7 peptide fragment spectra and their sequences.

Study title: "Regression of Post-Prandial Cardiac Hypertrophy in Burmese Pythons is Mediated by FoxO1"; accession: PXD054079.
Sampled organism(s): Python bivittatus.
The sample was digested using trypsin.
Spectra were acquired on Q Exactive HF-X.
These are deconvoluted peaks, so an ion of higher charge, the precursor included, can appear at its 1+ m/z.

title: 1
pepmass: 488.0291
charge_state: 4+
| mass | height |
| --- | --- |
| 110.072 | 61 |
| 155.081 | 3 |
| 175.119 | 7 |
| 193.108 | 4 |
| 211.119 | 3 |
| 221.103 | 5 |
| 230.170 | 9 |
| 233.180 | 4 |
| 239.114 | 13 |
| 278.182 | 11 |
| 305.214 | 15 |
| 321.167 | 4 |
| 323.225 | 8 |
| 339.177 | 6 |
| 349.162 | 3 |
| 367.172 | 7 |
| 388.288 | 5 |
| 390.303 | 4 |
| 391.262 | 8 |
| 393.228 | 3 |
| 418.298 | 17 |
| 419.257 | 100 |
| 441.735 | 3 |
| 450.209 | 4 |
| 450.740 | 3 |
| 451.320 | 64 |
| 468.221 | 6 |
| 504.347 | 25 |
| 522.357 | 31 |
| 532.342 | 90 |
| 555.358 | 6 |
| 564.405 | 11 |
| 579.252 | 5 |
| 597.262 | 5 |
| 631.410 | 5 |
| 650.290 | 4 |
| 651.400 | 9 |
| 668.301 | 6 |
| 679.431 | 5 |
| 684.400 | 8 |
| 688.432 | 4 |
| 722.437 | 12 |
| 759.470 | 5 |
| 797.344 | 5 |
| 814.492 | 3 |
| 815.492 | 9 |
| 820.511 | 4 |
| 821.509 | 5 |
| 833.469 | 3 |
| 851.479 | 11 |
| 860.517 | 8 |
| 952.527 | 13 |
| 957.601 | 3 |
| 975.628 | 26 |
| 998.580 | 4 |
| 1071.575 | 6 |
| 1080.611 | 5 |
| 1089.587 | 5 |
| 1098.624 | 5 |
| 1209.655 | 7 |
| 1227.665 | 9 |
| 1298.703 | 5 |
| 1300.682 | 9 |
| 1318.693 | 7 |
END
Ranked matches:
* [TMTpro]-NLVGATHTEAEAK[TMTpro]: firm
Peaks accounted for: {"110.072": "imm. H", "211.119": "internal TH-CO", "221.103": "internal TH-H2O", "239.114": "internal TH", "305.214": "intact tag", "367.172": "internal GATH", "391.262": "a1+", "419.257": "b1+", "451.320": "y1+", "504.347": "a2+", "522.357": "y2+", "532.342": "b2+", "631.410": "b3+", "651.400": "y3+", "688.432": "b4+", "722.437": "y4+", "759.470": "b5+", "833.469": "y5-H2O+", "851.479": "y5+", "860.517": "b6+", "952.527": "y6+", "1071.575": "y7-H2O+", "1080.611": "b8-H2O+", "1089.587": "y7+", "1098.624": "b8+", "1209.655": "b9-H2O+", "1227.665": "b9+", "1298.703": "b10+", "1300.682": "y10-H2O+", "1318.693": "y10+"}

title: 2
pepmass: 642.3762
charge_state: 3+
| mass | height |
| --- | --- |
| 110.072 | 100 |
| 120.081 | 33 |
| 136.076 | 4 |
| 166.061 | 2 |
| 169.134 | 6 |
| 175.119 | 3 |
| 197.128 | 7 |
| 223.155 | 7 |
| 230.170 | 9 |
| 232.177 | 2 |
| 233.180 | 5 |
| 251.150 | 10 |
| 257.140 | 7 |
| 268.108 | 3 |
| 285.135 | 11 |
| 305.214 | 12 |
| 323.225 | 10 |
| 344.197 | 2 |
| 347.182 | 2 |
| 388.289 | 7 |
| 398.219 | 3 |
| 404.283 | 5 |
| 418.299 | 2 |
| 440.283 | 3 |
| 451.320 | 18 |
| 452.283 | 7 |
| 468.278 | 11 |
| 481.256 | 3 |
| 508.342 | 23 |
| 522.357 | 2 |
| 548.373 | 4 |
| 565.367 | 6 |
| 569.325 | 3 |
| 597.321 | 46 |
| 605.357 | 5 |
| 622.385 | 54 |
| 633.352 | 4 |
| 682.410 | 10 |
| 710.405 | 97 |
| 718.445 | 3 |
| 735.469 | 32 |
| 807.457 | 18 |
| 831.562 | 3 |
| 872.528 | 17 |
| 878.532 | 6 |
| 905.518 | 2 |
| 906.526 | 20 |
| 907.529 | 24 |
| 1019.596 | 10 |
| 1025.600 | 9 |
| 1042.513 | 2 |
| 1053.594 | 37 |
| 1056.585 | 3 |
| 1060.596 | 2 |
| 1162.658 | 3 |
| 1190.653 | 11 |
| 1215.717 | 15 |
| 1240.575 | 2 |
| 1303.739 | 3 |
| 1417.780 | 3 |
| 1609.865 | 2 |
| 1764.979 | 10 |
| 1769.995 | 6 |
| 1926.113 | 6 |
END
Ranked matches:
* [TMTpro]-YEIPVFHLNGK[TMTpro]: firm
Peaks accounted for: {"110.072": "imm. H", "120.081": "imm. F", "136.076": "imm. Y", "169.134": "internal PV-CO", "197.128": "internal PV", "223.155": "internal HL-CO", "251.150": "internal HL", "257.140": "internal FH-CO", "285.135": "internal FH", "305.214": "intact tag", "344.197": "internal PVF", "398.219": "internal FHL", "440.283": "a1+", "451.320": "y1+", "468.278": "b1+", "481.256": "internal PVFH", "508.342": "y2+", "569.325": "a2+", "597.321": "b2+", "605.357": "y3-NH3+", "622.385": "y3+", "682.410": "a3+", "710.405": "b3+", "718.445": "y4-NH3+", "735.469": "y4+", "807.457": "b4+", "872.528": "y5+", "878.532": "a5+", "906.526": "b5+", "1019.596": "y6+", "1025.600": "a6+", "1053.594": "b6+", "1162.658": "a7+", "1190.653": "b7+", "1215.717": "y8+", "1303.739": "b8+", "1417.780": "b9+"}

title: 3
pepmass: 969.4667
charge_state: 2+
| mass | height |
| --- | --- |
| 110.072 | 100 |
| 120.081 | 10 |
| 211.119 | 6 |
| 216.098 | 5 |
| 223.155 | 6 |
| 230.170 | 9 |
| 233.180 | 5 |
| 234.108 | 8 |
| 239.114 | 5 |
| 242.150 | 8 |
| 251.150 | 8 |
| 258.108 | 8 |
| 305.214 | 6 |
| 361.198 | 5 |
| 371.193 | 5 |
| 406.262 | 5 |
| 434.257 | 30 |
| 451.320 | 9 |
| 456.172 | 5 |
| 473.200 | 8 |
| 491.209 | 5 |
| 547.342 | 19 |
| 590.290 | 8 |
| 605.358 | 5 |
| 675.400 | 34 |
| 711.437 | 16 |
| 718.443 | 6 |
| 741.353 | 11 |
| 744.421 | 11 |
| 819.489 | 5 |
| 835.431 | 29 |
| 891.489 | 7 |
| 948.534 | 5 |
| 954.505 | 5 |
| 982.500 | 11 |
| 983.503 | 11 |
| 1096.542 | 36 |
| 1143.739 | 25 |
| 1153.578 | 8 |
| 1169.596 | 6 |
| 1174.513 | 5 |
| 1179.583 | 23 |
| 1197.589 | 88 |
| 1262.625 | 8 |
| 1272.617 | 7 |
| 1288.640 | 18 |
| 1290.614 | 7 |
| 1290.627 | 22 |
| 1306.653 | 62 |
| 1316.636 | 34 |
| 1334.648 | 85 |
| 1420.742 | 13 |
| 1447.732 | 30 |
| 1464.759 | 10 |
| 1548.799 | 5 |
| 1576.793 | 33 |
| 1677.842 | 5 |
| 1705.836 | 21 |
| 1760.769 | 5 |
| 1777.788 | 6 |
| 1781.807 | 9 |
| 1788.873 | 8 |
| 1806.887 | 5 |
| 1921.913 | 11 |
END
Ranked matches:
* [TMTpro]-EIQC[Carbamidomethyl]FNTHIQETN: firm
Peaks accounted for: {"110.072": "imm. H", "120.081": "imm. F", "211.119": "internal TH-CO", "216.098": "y2-H2O+", "223.155": "internal HI-CO", "234.108": "y2+", "239.114": "internal TH", "242.150": "internal IQ", "251.150": "internal HI", "258.108": "internal QE", "305.214": "intact tag", "371.193": "internal IQE", "406.262": "a1+", "434.257": "b1+", "473.200": "y4-H2O+", "491.209": "y4+", "547.342": "b2+", "675.400": "b3+", "741.353": "y6+", "835.431": "b4+", "954.505": "a5+", "982.500": "b5+", "983.503": "b5+ isotope", "1096.542": "b6+", "1169.596": "a7+", "1179.583": "b7-H2O+", "1197.589": "b7+", "1306.653": "a8+", "1316.636": "b8-H2O+", "1334.648": "b8+", "1447.732": "b9+"}

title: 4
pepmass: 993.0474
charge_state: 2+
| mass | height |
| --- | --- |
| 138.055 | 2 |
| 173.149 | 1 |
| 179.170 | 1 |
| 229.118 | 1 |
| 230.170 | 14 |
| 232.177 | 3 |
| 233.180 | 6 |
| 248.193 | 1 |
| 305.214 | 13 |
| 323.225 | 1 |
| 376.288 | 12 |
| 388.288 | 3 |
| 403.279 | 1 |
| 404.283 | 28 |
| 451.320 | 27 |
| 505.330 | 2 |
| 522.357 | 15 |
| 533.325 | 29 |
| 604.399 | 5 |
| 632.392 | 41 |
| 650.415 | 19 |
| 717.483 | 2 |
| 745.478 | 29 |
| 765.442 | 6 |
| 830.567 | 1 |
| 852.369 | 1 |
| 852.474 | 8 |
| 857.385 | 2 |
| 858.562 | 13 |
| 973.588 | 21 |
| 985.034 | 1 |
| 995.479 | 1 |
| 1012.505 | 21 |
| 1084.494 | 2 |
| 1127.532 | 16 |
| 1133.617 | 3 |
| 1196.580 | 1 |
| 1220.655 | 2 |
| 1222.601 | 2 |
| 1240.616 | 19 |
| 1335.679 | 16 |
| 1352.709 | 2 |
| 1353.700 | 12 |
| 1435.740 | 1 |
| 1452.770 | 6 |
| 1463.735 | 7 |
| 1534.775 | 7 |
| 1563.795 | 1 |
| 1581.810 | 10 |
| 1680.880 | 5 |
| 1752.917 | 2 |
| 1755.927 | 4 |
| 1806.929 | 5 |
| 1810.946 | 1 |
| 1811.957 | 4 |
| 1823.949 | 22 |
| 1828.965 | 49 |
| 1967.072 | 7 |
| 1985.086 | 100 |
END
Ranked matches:
* [TMTpro]-VEVILDC[Carbamidomethyl]SDQAK[TMTpro]: firm
Peaks accounted for: {"229.118": "internal EV", "305.214": "intact tag", "376.288": "a1+", "404.283": "b1+", "451.320": "y1+", "505.330": "a2+", "522.357": "y2+", "533.325": "b2+", "604.399": "a3+", "632.392": "b3+", "650.415": "y3+", "717.483": "a4+", "745.478": "b4+", "765.442": "y4+", "830.567": "a5+", "852.474": "y5+", "858.562": "b5+", "973.588": "b6+", "995.479": "y6-NH3+", "1012.505": "y6+", "1127.532": "y7+", "1133.617": "b7+", "1220.655": "b8+", "1222.601": "y8-H2O+", "1240.616": "y8+", "1335.679": "b9+", "1353.700": "y9+", "1435.740": "y10-NH3+", "1452.770": "y10+", "1463.735": "b10+", "1534.775": "b11+", "1563.795": "y11-H2O+", "1581.810": "y11+", "1985.086": "parent+"}

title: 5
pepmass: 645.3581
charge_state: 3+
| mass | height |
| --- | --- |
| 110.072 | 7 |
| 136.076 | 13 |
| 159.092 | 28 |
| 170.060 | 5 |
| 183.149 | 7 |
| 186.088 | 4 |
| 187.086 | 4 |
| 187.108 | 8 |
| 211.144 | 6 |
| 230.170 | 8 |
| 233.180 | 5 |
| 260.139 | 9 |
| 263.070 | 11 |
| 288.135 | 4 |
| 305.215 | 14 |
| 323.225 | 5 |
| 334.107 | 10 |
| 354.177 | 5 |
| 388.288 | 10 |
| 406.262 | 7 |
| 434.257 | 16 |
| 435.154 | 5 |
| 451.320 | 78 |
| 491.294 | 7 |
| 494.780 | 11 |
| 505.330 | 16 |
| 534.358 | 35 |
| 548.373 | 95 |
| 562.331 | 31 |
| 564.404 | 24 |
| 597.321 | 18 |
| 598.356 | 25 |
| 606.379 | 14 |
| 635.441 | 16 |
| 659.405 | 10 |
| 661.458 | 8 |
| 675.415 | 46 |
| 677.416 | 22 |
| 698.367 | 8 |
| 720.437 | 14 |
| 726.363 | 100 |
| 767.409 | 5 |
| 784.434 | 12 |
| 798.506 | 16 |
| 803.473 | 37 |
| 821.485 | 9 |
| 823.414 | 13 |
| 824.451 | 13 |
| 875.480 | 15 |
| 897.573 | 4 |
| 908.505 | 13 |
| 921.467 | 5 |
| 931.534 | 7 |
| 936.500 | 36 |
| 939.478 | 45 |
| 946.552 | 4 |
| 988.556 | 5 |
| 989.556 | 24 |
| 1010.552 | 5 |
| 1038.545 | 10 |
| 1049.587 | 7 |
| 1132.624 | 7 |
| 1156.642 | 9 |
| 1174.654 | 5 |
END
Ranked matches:
* [TMTpro]-EYEPLLTWM[Oxidation]K[TMTpro]: firm
Peaks accounted for: {"136.076": "imm. Y", "159.092": "imm. W", "305.215": "intact tag", "406.262": "a1+", "434.257": "b1+", "451.320": "y1+", "534.358": "y2-CH4SO+", "597.321": "b2+", "598.356": "y2+", "698.367": "a3+", "720.437": "y3-CH4SO+", "726.363": "b3+", "767.409": "y3-NH3+", "784.434": "y3+", "821.485": "y4-CH4SO+", "823.414": "b4+", "908.505": "a5+", "936.500": "b5+", "1049.587": "b6+", "1132.624": "b7-H2O+"}

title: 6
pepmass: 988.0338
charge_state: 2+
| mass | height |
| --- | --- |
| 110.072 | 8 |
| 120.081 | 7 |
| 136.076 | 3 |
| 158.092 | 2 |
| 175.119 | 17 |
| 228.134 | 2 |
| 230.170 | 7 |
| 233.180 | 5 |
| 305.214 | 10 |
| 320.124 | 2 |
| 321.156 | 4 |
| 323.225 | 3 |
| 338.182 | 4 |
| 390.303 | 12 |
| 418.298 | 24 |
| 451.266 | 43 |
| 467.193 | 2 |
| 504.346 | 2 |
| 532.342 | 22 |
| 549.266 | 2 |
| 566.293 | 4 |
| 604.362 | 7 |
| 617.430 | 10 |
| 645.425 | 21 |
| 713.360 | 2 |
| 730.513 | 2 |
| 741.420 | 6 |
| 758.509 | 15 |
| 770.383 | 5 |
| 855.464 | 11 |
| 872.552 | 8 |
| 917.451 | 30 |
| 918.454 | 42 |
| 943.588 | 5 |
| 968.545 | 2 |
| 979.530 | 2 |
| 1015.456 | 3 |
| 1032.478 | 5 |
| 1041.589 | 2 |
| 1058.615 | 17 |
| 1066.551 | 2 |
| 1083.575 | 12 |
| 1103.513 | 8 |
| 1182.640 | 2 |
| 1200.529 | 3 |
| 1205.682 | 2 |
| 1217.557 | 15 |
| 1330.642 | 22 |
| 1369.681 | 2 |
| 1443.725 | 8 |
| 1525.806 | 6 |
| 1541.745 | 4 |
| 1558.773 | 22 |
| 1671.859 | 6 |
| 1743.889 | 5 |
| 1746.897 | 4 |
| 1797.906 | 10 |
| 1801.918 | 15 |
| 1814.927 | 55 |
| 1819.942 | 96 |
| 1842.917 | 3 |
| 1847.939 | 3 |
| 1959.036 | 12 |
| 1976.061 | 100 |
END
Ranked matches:
* [TMTpro]-LNILNADFGFDLYR: firm
Peaks accounted for: {"120.081": "imm. F", "136.076": "imm. Y", "158.092": "y1-NH3+", "175.119": "y1+", "228.134": "internal NI", "305.214": "intact tag", "320.124": "internal DFG", "321.156": "y2-NH3+", "338.182": "y2+", "390.303": "a1+", "418.298": "b1+", "451.266": "y3+", "467.193": "internal DFGF", "504.346": "a2+", "532.342": "b2+", "549.266": "y4-NH3+", "566.293": "y4+", "617.430": "a3+", "645.425": "b3+", "713.360": "y5+", "730.513": "a4+", "758.509": "b4+", "770.383": "y6+", "872.552": "b5+", "917.451": "y7+", "943.588": "b6+", "1015.456": "y8-NH3+", "1032.478": "y8+", "1041.589": "b7-NH3+", "1058.615": "b7+", "1103.513": "y9+", "1200.529": "y10-NH3+", "1205.682": "b8+", "1217.557": "y10+", "1330.642": "y11+", "1443.725": "y12+"}

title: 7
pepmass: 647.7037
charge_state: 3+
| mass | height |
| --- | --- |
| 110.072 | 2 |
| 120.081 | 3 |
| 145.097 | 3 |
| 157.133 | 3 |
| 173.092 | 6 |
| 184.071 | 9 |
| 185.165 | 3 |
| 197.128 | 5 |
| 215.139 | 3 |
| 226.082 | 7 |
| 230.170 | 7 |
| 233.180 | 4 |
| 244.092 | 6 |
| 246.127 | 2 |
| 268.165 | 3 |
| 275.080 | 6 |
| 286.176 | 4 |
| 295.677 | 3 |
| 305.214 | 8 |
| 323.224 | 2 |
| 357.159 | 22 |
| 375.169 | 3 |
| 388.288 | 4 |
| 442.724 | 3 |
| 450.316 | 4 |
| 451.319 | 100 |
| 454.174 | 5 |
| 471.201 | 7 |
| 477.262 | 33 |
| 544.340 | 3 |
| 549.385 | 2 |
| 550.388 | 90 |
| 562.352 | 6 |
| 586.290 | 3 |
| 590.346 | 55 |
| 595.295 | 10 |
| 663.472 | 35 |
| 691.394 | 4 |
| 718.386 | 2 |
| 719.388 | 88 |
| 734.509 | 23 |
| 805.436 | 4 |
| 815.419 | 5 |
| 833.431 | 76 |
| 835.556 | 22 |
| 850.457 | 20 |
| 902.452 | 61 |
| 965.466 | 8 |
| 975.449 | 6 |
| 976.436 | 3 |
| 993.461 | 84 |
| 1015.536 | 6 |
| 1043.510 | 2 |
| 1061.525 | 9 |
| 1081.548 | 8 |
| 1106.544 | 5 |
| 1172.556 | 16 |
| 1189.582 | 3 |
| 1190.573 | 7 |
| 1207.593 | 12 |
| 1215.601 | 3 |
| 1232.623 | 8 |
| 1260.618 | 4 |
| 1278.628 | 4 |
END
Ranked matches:
* [TMTpro]-GDIENC[Carbamidomethyl]LTALVK[TMTpro]: firm
Peaks accounted for: {"145.097": "internal TA-CO", "173.092": "internal TA", "197.128": "internal LT-H2O", "215.139": "internal LT", "226.082": "internal EN-H2O", "244.092": "internal EN", "268.165": "internal LTA-H2O", "275.080": "internal NC[Carbamidomethyl]", "286.176": "internal LTA", "305.214": "intact tag", "357.159": "internal C[Carbamidomethyl]LT-H2O", "375.169": "internal C[Carbamidomethyl]LT", "451.319": "y1+", "477.262": "b2+", "550.388": "y2+", "562.352": "a3+", "590.346": "b3+", "663.472": "y3+", "691.394": "a4+", "719.388": "b4+", "734.509": "y4+", "805.436": "a5+", "815.419": "b5-H2O+", "833.431": "b5+", "835.556": "y5+", "965.466": "a6+", "975.449": "b6-H2O+", "976.436": "b6-NH3+", "993.461": "b6+", "1106.544": "b7+", "1189.582": "b8-H2O+", "1190.573": "b8-NH3+", "1207.593": "b8+", "1260.618": "b9-H2O+", "1278.628": "b9+"}